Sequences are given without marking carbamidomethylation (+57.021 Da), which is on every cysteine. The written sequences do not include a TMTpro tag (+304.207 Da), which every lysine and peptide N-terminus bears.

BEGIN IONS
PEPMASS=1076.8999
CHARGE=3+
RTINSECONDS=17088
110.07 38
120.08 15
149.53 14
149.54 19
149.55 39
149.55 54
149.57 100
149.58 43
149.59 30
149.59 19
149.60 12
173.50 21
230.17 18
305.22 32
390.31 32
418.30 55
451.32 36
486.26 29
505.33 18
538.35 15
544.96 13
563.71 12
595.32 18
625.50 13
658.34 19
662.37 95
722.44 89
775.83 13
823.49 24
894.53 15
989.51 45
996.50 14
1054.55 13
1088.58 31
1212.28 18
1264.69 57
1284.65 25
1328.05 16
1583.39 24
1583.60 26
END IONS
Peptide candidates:
- LEDPTEVTSGLSFFHPICATPSSK - 0.90
Elemental formula: C132[13C]14H228N30[15N]4O45S
Calculated monoisotopic mass: 3227.6670 Da
Precursor error: +3.4 ppm
Source protein: Chromosome-associated kinesin KIF4 (Kif4, P33174)
Position in protein: 1142-1165
Protein's organism: Mus musculus
Precursor neutral mass: 3227.678 Da
Ion assignments:
imm. H: 110.07
imm. F: 120.08
intact tag: 305.22
a1: 390.31
b1: 418.30
y1: 451.32
y2: 538.35
b3: 662.37
y4: 722.44
y5: 823.49
y6: 894.53
b6: 989.51
y7: 1054.55
b7: 1088.58
y9: 1264.69

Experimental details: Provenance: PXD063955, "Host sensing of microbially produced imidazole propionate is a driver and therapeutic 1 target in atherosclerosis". The biological source of the sample is Mus musculus. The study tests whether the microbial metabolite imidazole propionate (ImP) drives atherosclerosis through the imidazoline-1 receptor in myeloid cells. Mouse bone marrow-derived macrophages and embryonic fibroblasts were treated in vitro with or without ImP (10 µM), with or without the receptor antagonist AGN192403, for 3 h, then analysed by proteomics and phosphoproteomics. Protease used: trypsin. Fragmentation: HCD; instrument: Orbitrap Fusion.